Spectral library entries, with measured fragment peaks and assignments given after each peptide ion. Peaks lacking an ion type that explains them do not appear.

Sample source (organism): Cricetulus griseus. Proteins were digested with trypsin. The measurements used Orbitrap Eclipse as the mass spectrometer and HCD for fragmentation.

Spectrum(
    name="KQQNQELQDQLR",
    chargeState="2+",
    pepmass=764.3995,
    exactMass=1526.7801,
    msms={175.119: (53, "y1"), 239.150: (18, "b2-H2O"), 240.135: (18, "b2-NH3"), 257.161: (12, "b2"), 288.204: (8, "y2"), 368.192: (8, "b3-NH3"), 385.221: (9, "b3"), 416.262: (42, "y3"), 482.234: (7, "b4-NH3"), 531.290: (19, "y4"), 627.320: (10, "b5"), 659.348: (26, "y5"), 691.346: (14, "y11-H2O 2+"), 700.352: (15, "y11 2+"), 700.854: (16, "y11 2+ M+1"), 755.392: (15, "parent-H2O 2+"), 755.886: (100, "parent-NH3 2+"), 772.431: (30, "y6"), 869.443: (11, "b7"), 901.474: (35, "y7"), 1029.532: (18, "y8"), 1112.532: (21, "b9"), 1143.576: (41, "y9"), 1254.612: (18, "y10-NH3"), 1271.633: (64, "y10"), 1382.659: (7, "y11-NH3"), 1399.696: (12, "y11")}
)
Estimated confidence: confident, 99%

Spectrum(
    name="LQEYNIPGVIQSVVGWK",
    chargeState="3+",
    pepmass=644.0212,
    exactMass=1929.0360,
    msms={155.081: (33, "internal PG"), 159.092: (15, "W immonium"), 200.139: (10, "internal NI-CO"), 228.134: (15, "internal NI"), 242.150: (45, "b2"), 254.150: (35, "internal PGV"), 325.187: (12, "internal NIP"), 367.234: (17, "internal IPGV"), 371.192: (22, "b3"), 389.146: (13, "internal EYN-H2O"), 390.214: (44, "y3"), 407.157: (16, "internal EYN"), 489.282: (29, "y4"), 495.292: (18, "internal PGVIQ"), 520.240: (14, "internal EYNI"), 534.256: (11, "b4"), 585.338: (100, "y11 2+"), 588.350: (13, "y5"), 631.273: (25, "b5-NH3"), 648.299: (39, "b5"), 675.382: (71, "y6"), 733.386: (11, "a6"), 744.357: (15, "b6-NH3"), 761.383: (59, "b6"), 786.418: (28, "y7-NH3"), 803.441: (93, "y7"), 915.456: (26, "b8"), 916.524: (66, "y8"), 1014.526: (30, "b9"), 1072.615: (30, "y10"), 1169.668: (45, "y11")}
)
Estimated confidence: confident, 99%

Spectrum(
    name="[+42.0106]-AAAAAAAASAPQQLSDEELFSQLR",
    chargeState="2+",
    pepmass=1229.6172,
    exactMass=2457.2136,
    msms={175.119: (26, "y1"), 185.092: (7, "b2"), 214.118: (3, "internal AAA"), 226.119: (3, "internal PQ"), 256.129: (24, "b3"), 288.203: (5, "y2"), 327.166: (46, "b4"), 354.177: (7, "internal PQQ"), 398.204: (74, "b5"), 469.241: (100, "b6"), 503.294: (17, "y4"), 540.279: (82, "b7"), 611.315: (26, "b8"), 650.363: (9, "y5"), 680.337: (10, "b9-H2O"), 751.373: (5, "b10-H2O"), 763.449: (8, "y6"), 845.424: (4, "y14 2+"), 892.482: (5, "y7"), 1021.532: (8, "y8"), 1136.556: (6, "y9"), 1137.559: (7, "y9 M+1"), 1223.597: (8, "y10"), 1336.686: (4, "y11"), 1672.832: (6, "y14-NH3"), 1689.848: (41, "y14"), 1760.880: (6, "y15"), 1847.913: (4, "y16")}
)
Estimated confidence: confident, 99%